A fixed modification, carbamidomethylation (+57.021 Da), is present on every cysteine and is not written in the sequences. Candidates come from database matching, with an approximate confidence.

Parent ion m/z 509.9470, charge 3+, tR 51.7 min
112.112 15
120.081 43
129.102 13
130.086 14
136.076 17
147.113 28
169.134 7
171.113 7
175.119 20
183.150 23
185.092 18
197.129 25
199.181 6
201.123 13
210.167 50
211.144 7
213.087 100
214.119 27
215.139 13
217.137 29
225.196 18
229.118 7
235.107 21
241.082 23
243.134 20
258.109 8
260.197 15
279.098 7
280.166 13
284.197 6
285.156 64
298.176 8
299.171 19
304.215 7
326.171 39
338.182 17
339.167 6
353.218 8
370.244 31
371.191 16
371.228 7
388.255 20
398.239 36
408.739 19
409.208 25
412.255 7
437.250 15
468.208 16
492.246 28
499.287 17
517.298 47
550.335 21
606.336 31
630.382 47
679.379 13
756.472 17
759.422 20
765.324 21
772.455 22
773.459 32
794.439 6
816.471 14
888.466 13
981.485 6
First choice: VNAIIEEELEQIK
Confidence: very strong
Modified residues: none; Molecular formula: C67H114N16O24; Monoisotopic mass: 1526.8192 Da; Precursor mass error: -0.0 ppm; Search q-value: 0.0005; From protein: DNA gyrase subunit A (gyrA, Q55738); Location: 468-480; Organism: Synechocystis sp.; Precursor neutral mass: 1526.819 Da
Fragment annotation:
129.102 y1-H2O
130.086 y1-NH3
147.113 y1
214.119 b2
260.197 y2
285.156 b3
299.171 int. NAI
370.244 y3-H2O
371.191 int. LEQ
371.228 y3-NH3
388.255 y3
398.239 b4
412.255 int. NAII
499.287 y4-H2O
517.298 y4
630.382 y5
759.422 y6
888.466 y7

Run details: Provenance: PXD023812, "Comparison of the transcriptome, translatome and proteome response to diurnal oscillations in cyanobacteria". Taxonomy: Synechocystis sp. PCC 6803 substr. GT-I. Recorded for this sample: strain: PCC 6803 substrain GT-I; material: cells; medium: BG-11; setting: turbidostat photobioreactor, artificial day-night light regime, 7% CO2. Proteins were digested with trypsin. The fragmentation method was HCD, and the measurements were made on Q Exactive HF.